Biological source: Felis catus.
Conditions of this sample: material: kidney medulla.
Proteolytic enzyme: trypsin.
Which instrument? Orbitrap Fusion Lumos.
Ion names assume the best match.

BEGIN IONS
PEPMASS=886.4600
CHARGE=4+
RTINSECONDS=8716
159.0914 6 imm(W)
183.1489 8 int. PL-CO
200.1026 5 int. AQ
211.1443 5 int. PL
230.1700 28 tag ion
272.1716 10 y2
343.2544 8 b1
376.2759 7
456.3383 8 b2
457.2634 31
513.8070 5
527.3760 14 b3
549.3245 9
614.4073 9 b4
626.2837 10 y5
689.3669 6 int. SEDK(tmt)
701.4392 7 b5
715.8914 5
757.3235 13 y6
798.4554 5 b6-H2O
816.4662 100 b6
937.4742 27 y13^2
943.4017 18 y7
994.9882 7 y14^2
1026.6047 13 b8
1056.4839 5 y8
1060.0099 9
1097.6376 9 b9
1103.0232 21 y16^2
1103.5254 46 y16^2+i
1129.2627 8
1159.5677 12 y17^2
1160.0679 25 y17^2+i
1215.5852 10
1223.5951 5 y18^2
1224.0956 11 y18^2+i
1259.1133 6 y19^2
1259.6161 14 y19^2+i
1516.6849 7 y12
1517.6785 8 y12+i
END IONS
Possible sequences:
1) (tmt)-LLASSDPLAQISEDK(tmt)PYAELWMGC(cam)HPR [secure]
PTMs: a TMT 6/10/11-plex tag on the N-terminus, a TMT 6/10/11-plex tag on K15 and carbamidomethylation on C24 | Error: +0.2 ppm | Protein's organism: Felis catus | Precursor neutral mass: 3541.811 Da